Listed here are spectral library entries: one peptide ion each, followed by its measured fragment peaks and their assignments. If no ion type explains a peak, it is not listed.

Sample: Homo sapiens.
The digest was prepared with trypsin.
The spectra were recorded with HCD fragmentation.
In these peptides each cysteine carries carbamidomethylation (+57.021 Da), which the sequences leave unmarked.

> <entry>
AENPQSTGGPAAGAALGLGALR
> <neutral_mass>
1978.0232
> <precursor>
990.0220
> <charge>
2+
mz, norm. int., Annotation
101.072, 5, immonium Q
173.092, 3, a2
175.119, 14, y1
212.104, 4, int NP
226.119, 20, int PQ
313.150, 7, int PQS
315.130, 15, b3
340.162, 11, int NPQ
341.146, 3, int ENP
412.182, 3, b4
416.261, 22, y4
523.218, 4, b5-NH3
540.239, 5, b5
586.368, 23, y6
627.269, 4, b6
699.452, 12, y7
710.306, 6, b7-H2O
728.323, 11, b7
770.488, 10, y8
785.343, 5, b8
823.957, 5, y19-H2O++
832.958, 100, y19++
842.362, 10, b9
889.974, 12, y20++
898.549, 39, y10
969.583, 22, y11
981.505, 4, prec-NH3++
1081.485, 6, b12
1137.677, 52, y13
1194.695, 30, y14
1251.719, 63, y15
1352.771, 26, y16
1439.803, 30, y17
END
Estimated probability: 0.99

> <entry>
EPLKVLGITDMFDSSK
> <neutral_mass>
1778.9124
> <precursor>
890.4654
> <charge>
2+
mz, norm. int., Annotation
102.055, 3, a1
104.053, 4, immonium M
120.081, 12, immonium F
129.102, 100, y1-H2O
130.086, 7, y1-NH3
143.118, 4, int LG-CO
147.113, 11, y1
171.113, 3, int LG
183.149, 9, int PL-CO
199.108, 13, a2
209.092, 9, b2-H2O
211.144, 5, int PL
213.160, 2, int VL
215.139, 2, int IT
216.134, 3, y2-H2O
217.081, 3, int TD
227.103, 7, b2
228.171, 2, int KV
234.145, 11, y2
242.186, 29, int LK
247.075, 2, int DM
263.103, 3, int FD
270.181, 3, int VLG
279.116, 2, int MF
321.177, 20, y3
339.240, 6, int PLK
340.187, 2, b3
341.254, 3, int LKV
348.123, 4, int TDM
387.187, 4, int GITD
394.142, 4, int DMF
418.194, 3, y4-H2O
436.205, 16, y4
438.307, 4, int PLKV
450.272, 5, b4-H2O
468.285, 3, b4
549.341, 27, b5-H2O
565.264, 2, y5-H2O
567.352, 8, b5
583.273, 14, y5
662.424, 5, b6-H2O
696.307, 3, y6-H2O
714.312, 16, y6
719.451, 2, b7-H2O
817.403, 2, b15++
829.339, 6, y7
881.959, 2, prec-NH3++
912.379, 2, y8-H2O
930.387, 14, y8
1043.470, 5, y9
1048.611, 3, b10-H2O
1082.482, 2, y10-H2O
1100.494, 25, y10
1195.560, 2, y11-H2O
1213.579, 22, y11
1312.648, 10, y12
1440.731, 3, y13
END
Estimated probability: 0.99